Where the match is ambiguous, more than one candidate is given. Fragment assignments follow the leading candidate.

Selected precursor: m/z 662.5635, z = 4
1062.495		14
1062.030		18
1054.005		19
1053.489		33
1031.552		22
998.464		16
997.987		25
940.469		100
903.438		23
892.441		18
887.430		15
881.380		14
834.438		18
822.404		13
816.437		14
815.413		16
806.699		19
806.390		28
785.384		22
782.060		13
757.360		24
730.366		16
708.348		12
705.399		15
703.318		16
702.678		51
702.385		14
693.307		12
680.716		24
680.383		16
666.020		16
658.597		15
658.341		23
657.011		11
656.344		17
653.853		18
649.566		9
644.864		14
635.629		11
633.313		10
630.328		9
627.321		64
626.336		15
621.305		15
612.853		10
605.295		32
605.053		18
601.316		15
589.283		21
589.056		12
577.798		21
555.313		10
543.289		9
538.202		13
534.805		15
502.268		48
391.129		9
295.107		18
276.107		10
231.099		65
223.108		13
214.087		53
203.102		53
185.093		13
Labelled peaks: 203.102 y3++ +RTE; 502.268 y4 +P; 601.316 y5 +V; 816.437 y7 +SQ; 903.438 y8 +S; 1031.552 y9 +K; 705.399 y12++ +HLK; 834.438 y14++ +EE; 940.469 y16++ +PD; 627.321 y16+++; 997.987 y17++ +D; 1062.030 y18++ +Q; 708.348 y18+++; 757.360 y19+++ +M(ox); 806.390 y20+++ +F; 231.099 b2 +TE; 1053.489 y18-NH3++; 295.107 internal FM(ox); 391.129 internal M(ox)QD; 538.202 internal FM(ox)QD; 1054.005 y18-NH3++ 13C
Call: TEFM(ox)QDPDEEHLKKSSQVPRTE
How sure: secure
PTMs: oxidation on M4 | Theoretical neutral mass: 2646.2232 Da | Explained intensity: 47% | Bond coverage: 13 of 21 | From protein: PDZ and LIM domain protein 7 (PDLIM7, Q9NR12) | Protein's organism: Homo sapiens | Precursor neutral mass: 2646.225 Da

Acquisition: The material is from Homo sapiens. The sample: material: blood serum; clinical group: healthy; extract: endogenous peptides (below 10 kDa ultrafiltrate, C18 desalted). Measurement was carried out with no protease digestion. The mass spectrometer used for acquisition was Q Exactive HF.